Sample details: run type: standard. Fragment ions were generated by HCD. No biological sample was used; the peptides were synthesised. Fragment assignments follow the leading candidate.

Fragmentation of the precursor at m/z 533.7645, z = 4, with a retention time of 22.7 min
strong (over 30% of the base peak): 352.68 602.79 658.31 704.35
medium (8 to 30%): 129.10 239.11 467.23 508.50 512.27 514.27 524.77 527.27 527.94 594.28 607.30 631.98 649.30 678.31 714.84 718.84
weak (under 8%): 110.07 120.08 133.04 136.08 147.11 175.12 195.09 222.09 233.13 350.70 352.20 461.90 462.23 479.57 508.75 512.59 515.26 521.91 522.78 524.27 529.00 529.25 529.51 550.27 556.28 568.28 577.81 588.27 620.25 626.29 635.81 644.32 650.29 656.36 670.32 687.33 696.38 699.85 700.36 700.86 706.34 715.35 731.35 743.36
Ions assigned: y1 +R at 175.12; y4 +C[Carbamidomethyl]SK at 550.27; y5 +G at 607.30; y6 +P at 704.35; y6 2+ at 352.68; y11 2+ at 670.32; y12 2+ +P at 718.84; y12 3+ at 479.57; y16 3+ at 631.98; y17 4+ +H at 508.50; b2 +TH at 239.11; b3 +L at 352.20; b4 +D at 467.23; b5 +T at 568.28; b6 +K at 696.38; b9 2+ +PYA at 514.27; b10 2+ +C[Carbamidomethyl] at 594.28; b11 2+ +Q at 658.31; b12 2+ +I at 714.84; y6-NH3 at 687.33; b11-H2O 2+ at 649.30; b12-NH3 2+ at 706.34; prec-H2O 4+ at 529.25; prec-NH3 4+ at 529.51; imm. H at 110.07; imm. C(cam) at 133.04; imm. Y at 136.08; y17 4+ 13C at 508.75
Best match: THLDTKPYAC[Carbamidomethyl]QIPGC[Carbamidomethyl]SKR, firm
Molecular formula: C90H146N28O28S2
Mass error: -0.6 ppm
Order taken from the database: Y8-A9, C15-K17